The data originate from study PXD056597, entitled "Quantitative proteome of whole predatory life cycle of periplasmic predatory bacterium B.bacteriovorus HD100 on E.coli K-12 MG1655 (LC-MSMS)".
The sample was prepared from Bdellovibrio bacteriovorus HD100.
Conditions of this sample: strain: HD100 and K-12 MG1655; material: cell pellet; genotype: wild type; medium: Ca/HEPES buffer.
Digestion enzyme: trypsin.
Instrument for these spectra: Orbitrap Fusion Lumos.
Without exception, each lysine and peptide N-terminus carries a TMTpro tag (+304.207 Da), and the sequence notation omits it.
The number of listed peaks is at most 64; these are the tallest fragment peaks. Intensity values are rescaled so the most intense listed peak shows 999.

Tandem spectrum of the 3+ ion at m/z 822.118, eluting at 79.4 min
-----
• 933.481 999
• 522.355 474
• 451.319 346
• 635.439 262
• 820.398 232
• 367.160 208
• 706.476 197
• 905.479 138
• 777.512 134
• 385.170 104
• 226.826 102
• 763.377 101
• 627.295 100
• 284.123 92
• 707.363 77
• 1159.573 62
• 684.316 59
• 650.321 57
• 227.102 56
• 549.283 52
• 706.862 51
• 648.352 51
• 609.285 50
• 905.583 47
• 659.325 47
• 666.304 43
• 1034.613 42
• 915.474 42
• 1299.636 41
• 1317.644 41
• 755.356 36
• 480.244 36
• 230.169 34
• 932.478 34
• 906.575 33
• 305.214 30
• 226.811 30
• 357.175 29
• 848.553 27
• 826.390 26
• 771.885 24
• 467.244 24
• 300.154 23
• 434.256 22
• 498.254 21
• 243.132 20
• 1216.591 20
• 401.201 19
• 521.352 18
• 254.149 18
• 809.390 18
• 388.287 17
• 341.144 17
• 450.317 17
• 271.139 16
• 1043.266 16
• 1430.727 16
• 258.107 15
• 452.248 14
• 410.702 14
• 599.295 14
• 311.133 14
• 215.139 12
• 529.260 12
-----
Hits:
1) EDVDGLPEGTLEGAAALAK | 0.99
Modifications: only the fixed ones
Elemental formula: C95[13C]14H180N22[15N]4O37
Calculated monoisotopic mass: 2463.3354 Da
Matched intensity: 73%
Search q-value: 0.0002
Source protein: Peptidyl-dipeptidase (dcp, Q6MII6)
Order taken from the database: P7-E8, E12-G13
Labelled peaks: 451.32 -> y1 +K, 522.36 -> y2 +A, 635.44 -> y3 +L, 706.48 -> y4 +A, 777.51 -> y5 +A, 848.55 -> y6 +A, 1034.61 -> y8 +EG, 434.26 -> b1 +E, 549.28 -> b2 +D, 648.35 -> b3 +V, 763.38 -> b4 +D, 820.40 -> b5 +G, 933.48 -> b6 +L, 1159.57 -> b8 +PE, 1216.59 -> b9 +G, 1317.64 -> b10 +T, 1430.73 -> b11 +L, 915.47 -> b6-H2O, 1299.64 -> b10-H2O, 215.14 -> TL internal, 227.10 -> PE internal, 243.13 -> LE internal, 258.11 -> EGA internal, 271.14 -> GAAA internal, 284.12 -> PEG internal, 300.15 -> LEG internal, 385.17 -> PEGT internal, 401.20 -> EGTL internal, 498.25 -> PEGTL internal, 627.30 -> PEGTLE internal, 305.21 -> whole tag